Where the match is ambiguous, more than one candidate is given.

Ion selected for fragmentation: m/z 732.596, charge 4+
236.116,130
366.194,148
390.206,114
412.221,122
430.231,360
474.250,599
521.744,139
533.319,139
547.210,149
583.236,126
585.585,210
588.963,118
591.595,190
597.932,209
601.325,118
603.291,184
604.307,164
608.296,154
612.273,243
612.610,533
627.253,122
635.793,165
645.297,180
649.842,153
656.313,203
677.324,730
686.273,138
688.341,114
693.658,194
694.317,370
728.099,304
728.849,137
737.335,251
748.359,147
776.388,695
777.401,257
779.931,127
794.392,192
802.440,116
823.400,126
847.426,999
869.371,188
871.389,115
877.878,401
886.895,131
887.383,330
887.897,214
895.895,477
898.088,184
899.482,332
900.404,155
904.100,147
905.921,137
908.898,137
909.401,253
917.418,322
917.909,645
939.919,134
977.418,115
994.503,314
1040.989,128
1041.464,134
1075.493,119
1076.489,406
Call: IGYASQGVAFVPISGWHGDNMIEPTEK and an aluminium ion in place of three protons (+23.958 Da), position not fixed by the fragments (0.40)
Annotation:
474.250  y(4)
603.291  y(5)
612.273  y(16)^3
612.610  y(16)^3 isotope
645.297  y(17)^3
677.324  b(7)
694.317  y(18)^3
728.099  precursor-H2O^4
776.388  b(8)
847.426  b(9)
869.371  y(15)^2
908.898  y(16)-H2O^2
909.401  y(16)-NH3^2
917.909  y(16)^2
994.503  b(10)
1040.989  b(20)^2
1076.489  y(19)^2

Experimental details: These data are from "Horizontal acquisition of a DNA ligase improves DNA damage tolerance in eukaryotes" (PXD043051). Sampled organism(s): Adineta vaga. The sample: material: whole animal soluble protein extract. The proteins underwent trypsin digestion. The spectra were recorded on timsTOF Pro.